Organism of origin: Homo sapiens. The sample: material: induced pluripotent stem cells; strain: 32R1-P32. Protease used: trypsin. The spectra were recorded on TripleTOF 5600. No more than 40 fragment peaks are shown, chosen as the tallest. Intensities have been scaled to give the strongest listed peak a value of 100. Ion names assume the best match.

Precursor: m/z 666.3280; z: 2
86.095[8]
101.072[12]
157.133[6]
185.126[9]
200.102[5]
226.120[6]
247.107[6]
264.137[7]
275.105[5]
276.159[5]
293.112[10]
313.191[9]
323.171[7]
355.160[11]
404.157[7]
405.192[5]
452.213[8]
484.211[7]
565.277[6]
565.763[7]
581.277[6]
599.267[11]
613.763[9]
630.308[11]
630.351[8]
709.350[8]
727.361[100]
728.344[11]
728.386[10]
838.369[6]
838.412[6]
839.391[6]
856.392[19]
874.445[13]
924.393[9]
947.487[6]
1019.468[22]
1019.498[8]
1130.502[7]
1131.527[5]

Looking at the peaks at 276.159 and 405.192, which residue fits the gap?
The spacing comes out at 129.033. That corresponds to glutamate (E), residue mass 129.043.

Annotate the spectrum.
mz,ion
276.159,y2
405.192,y3
630.308,y5
727.361,y6
856.392,y7
1019.468,y8
185.126,b2
313.191,b3
709.350,y6-H2O
839.391,y7-NH3
1130.502,y9-NH3
565.763,y9-NH3^2
157.133,a2
200.102,int AQ
226.120,int PQ
293.112,int YE
323.171,int PPQ
355.160,int PQE
452.213,int EPPQ
86.095,imm. L/I
101.072,imm. Q

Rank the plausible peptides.
1. LAQYEPPQEEK, probability 0.99

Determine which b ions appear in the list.
b2 and b3.